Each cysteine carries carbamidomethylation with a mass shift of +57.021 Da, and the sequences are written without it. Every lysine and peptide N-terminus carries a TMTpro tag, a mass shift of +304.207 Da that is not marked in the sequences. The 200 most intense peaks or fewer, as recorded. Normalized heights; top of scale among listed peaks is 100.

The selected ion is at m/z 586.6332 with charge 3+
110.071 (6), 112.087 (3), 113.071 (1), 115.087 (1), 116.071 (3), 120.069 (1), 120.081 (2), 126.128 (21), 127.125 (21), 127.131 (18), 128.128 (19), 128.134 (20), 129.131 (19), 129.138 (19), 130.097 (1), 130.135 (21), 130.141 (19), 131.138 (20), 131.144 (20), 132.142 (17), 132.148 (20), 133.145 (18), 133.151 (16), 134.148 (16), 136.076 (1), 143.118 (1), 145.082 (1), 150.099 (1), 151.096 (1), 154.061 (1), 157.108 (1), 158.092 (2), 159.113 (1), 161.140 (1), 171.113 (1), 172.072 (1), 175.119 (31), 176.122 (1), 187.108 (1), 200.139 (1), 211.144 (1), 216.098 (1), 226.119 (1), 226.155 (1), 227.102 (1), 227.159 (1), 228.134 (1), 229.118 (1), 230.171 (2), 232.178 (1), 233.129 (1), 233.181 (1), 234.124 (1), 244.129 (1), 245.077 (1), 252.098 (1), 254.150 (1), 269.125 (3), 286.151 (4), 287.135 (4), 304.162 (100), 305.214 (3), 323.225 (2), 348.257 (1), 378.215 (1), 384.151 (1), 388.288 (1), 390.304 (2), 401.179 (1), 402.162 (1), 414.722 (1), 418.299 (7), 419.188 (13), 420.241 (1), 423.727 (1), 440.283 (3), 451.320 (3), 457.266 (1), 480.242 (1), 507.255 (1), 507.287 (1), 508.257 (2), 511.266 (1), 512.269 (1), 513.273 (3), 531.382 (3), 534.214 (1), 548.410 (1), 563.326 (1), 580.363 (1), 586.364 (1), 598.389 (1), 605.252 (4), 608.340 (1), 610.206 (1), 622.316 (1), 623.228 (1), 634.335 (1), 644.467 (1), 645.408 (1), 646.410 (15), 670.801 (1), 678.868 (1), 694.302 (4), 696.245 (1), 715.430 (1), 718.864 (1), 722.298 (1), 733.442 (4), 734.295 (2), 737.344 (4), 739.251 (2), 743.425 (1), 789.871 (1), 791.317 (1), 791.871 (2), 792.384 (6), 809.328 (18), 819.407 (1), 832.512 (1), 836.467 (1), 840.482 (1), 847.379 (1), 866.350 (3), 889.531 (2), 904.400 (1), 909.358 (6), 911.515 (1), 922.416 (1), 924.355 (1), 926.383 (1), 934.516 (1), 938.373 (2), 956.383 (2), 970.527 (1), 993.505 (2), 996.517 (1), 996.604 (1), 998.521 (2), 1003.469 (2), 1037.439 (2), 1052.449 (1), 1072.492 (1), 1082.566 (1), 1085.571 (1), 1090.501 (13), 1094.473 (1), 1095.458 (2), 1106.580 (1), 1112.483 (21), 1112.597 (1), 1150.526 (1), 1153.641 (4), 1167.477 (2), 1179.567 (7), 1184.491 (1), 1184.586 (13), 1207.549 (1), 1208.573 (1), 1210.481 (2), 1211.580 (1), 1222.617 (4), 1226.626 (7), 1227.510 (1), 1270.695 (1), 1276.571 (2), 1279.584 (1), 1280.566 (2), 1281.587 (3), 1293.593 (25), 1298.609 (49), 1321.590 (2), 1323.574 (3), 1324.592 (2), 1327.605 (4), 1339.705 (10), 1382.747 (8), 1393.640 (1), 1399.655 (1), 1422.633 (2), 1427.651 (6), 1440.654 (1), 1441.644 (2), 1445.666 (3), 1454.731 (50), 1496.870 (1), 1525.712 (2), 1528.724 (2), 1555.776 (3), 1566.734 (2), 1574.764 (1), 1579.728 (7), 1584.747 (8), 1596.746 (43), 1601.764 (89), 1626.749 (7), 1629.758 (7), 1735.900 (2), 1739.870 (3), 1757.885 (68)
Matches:
  ILDSVGIEADDER, carrying a sodium ion in place of a proton (+21.982 Da) at an undetermined site, probability 0.90
Measured neutral mass: 1756.878 Da
Peak identities:
112.087: immonium R-NH3
126.128: reporter ion
127.125: reporter ion
127.131: reporter ion
128.128: reporter ion
128.134: reporter ion
129.131: reporter ion
129.138: reporter ion
130.135: reporter ion
130.141: reporter ion
131.138: reporter ion
131.144: reporter ion
132.142: reporter ion
132.148: reporter ion
133.145: reporter ion
133.151: reporter ion
134.148: reporter ion
157.108: y1-H2O
158.092: y1-NH3
175.119: y1
176.122: y1 M+1
226.119: int. SVG-H2O
244.129: int. SVG
286.151: y2-H2O
287.135: y2-NH3
304.162: y2
305.214: whole tag
390.304: a1
401.179: y3-H2O
402.162: y3-NH3
418.299: b1
419.188: y3
531.382: b2
534.214: y4
605.252: y5
670.801: y12 2+
734.295: y6
847.379: y7
904.400: y8
911.515: b6
1003.469: y9
1072.492: y10-H2O
1090.501: y10
1153.641: b8
1210.481: y11-NH3
1227.510: y11
1323.574: y12-NH3
1339.705: b10
1454.731: b11
1757.885: precursor

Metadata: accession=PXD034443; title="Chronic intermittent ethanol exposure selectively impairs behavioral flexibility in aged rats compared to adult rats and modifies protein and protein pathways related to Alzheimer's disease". Sample organism: Rattus norvegicus. Digestion protease: trypsin. MS used: Q Exactive HF.